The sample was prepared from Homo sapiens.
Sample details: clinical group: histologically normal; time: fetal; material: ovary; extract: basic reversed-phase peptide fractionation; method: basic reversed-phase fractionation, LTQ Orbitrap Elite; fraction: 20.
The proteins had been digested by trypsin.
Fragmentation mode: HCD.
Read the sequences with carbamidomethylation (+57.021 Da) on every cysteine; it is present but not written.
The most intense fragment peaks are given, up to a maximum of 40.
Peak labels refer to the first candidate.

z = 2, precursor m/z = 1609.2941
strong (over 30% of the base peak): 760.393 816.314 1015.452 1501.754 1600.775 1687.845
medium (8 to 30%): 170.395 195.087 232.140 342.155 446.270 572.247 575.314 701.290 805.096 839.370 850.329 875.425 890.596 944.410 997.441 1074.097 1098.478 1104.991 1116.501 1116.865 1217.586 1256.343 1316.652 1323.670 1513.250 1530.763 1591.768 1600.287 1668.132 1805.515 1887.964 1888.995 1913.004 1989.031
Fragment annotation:
y2	232.140
y4	446.270
y5	575.314
y8	760.393
y9	875.425
y12	1217.586
y13	1316.652
y15	1501.754
y16	1687.845
y18	1887.964
y19	1989.031
y25²⁺	1323.670
b2	195.087
b3	342.155
b5	572.247
b6	701.290
b7	816.314
b8	944.410
b9	1015.452
b10	1116.501
b14	1530.763
b9-H2O	997.441
b10-H2O	1098.478
b29-H2O²⁺	1513.250
prec-H2O²⁺	1600.287
prec-NH3²⁺	1600.775
Peptide: GHFTEEDKATITSLWGKVNVEDAGGETLGR [confident, 99%]
Share of listed intensity explained: 82% | Backbone bonds with an ion: 19 of 29 | Observed mass: 3216.574 Da | Residues whose order the peaks leave open: G1-H2, T4-E5, S13-L14, G16-K17, N19-E21, A23-G25, T27-L28, G29-R30